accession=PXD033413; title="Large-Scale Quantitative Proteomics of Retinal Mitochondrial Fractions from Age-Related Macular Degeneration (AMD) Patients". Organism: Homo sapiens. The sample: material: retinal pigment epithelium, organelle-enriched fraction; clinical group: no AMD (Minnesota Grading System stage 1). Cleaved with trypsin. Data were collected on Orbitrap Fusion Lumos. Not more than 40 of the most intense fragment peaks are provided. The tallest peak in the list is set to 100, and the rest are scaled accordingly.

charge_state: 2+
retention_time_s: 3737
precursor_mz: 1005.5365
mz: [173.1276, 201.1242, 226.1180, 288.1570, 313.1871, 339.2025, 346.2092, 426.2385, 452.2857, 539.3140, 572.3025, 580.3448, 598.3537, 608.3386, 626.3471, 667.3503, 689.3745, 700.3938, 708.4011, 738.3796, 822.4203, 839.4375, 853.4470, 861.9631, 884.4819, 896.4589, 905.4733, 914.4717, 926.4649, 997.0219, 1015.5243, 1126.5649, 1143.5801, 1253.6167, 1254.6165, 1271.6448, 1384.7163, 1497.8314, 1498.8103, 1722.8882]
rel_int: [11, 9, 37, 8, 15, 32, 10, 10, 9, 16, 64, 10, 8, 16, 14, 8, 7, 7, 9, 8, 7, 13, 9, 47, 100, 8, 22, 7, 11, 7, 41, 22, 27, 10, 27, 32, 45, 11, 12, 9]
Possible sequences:
1. SLSPQLLQQMPSKPEGAAK: confident
PTMs: none | Formula: C87H148N24O28S | Precursor mass error: -1.5 ppm | Share of listed intensity explained: 87% | Bond coverage: 11 of 18 | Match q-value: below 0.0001 | Protein match: SH3 and multiple ankyrin repeat domains protein 2 (SHANK2, Q9UPX8) | Taxon: Homo sapiens | Observed mass: 2009.058 Da | Order taken from the database: S1-L2, P4-Q5, P11-S12, P14-E15, G16-K19
What each peak is: 173.1276: a2, 201.1242: b2, 226.1180: internal PQ, 288.1570: b3, 313.1871: internal PSK, 339.2025: internal PQL, 346.2092: y4, 452.2857: internal PQLL, 572.3025: y6, 580.3448: internal PQLLQ, 598.3537: a6, 608.3386: b6-H2O, 626.3471: b6, 700.3938: y7, 708.4011: internal PQLLQQ, 853.4470: y16-NH3^2, 861.9631: y16^2, 884.4819: y9, 896.4589: y17-H2O^2, 905.4733: y17^2, 997.0219: precursor-NH3^2, 1015.5243: y10, 1126.5649: y11-NH3, 1143.5801: y11, 1253.6167: y12-H2O, 1254.6165: y12-NH3, 1271.6448: y12, 1384.7163: y13, 1497.8314: y14, 1722.8882: y16